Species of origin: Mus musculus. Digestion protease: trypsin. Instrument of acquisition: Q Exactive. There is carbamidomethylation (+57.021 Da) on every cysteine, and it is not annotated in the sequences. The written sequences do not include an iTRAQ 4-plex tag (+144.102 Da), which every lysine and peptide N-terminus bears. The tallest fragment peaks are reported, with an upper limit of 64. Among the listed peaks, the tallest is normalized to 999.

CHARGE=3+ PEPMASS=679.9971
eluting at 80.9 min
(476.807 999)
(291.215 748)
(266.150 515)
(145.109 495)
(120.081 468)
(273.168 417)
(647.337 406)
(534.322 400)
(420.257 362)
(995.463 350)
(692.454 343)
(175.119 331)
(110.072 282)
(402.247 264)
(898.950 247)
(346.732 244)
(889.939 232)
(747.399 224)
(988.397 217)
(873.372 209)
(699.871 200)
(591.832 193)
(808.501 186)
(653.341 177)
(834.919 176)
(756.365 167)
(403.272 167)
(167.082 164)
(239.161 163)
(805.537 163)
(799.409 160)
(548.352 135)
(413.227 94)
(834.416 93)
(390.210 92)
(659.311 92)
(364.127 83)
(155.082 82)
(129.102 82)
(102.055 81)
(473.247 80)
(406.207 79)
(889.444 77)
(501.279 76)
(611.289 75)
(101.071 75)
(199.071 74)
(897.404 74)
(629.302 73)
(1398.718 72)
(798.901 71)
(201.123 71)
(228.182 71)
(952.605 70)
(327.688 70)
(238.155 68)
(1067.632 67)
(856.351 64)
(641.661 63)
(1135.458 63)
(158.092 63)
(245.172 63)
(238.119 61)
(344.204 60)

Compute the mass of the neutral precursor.
The value is 2036.969 Da, the product of (m/z − 1.00728) and 3.

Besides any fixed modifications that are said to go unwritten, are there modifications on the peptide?
Yes. Modification entry: phosphorylation on S3.

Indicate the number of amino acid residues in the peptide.
Its length is 13 residues.

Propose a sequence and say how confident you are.
1) QAS(ph)ESEDDFIKEK, very likely

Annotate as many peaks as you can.
291.215,y1
420.257,y2
692.454,y3
346.732,y3(2+)
805.537,y4
403.272,y4(2+)
952.605,y5
476.807,y5(2+)
1067.632,y6
534.322,y6(2+)
591.832,y7(2+)
699.871,y9(2+)
273.168,b1
344.204,b2
402.247,y2-H2O
798.901,y11-H3PO4(2+)
834.416,y12-H3PO4(2+)
413.227,b3-H3PO4
629.302,b5-H3PO4
873.372,b7-H3PO4
988.397,b8-H3PO4
1135.458,b9-H3PO4
245.172,a1
647.337,prec-H3PO4(3+)
101.071,Imm-Q
102.055,Imm-E
120.081,Imm-F
145.109,intact tag
834.919,y12-H3PO4(2+) isotope

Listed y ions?
y1, y2, y3, y4, y5, y6, y7 and y9.

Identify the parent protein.
Ubinuclein-1 (Ubn1, Q4G0F8), residues 171 to 183.